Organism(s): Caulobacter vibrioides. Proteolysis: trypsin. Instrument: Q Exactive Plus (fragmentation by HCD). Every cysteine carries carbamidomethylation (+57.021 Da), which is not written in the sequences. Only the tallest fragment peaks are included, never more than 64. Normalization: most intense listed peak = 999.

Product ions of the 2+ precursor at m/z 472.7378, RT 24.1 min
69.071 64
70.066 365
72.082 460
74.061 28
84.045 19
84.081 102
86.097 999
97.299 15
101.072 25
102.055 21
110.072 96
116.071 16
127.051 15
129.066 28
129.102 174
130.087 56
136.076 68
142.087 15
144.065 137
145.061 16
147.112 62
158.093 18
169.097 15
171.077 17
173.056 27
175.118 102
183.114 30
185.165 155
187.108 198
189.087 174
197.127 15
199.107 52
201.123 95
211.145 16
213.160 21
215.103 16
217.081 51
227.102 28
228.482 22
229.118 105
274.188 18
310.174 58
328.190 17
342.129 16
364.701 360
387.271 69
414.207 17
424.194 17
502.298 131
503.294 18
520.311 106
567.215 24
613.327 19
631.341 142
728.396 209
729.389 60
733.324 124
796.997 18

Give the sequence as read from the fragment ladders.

The precursor has m/z 472.7378 and charge 2+, which gives a neutral mass of 943.461 Da.

We read the y series from the C-terminus, starting from water plus a proton (19.018):
y1 175.118: +156.100 = R
y2 274.188: +99.070 = V
y3 387.271: +113.083 = L/I
y4 502.298: +115.027 = D
y5 631.341: +129.043 = E
y6 728.396: +97.055 = P
Remaining mass between the last y ion and MH+: 216.07 = maybe D + T, or E + S; order not shown

These steps get as far as [216.07]PEDLVR, leaving the gaps open. Mass does not tell L from I, so L stands for either.

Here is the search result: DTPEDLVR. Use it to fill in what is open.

216.07: DT, 216.075 by calculation
Total: 943.461 Da calculated, 943.461 Da from the precursor.

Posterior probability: 99%
What each peak is: 86.097 (immonium L/I), 72.082 (immonium V), 70.066 (immonium P), 364.701 (y6++), 728.396 (y6), 189.087 (a2), 185.165 (int. LV-CO), 631.341 (y5), 502.298 (y4), 229.118 (int. DL), 175.118 (y1), 201.123 (int. DL-CO), 387.271 (y3), 199.107 (int. TP), 217.081 (b2), 227.102 (int. PE), 74.061 (immonium T), 102.055 (immonium E), 213.160 (int. LV), 613.327 (y5-H2O), 84.045 (immonium E-H2O), 158.093 (y1-NH3), 274.188 (y2), 342.129 (int. PED)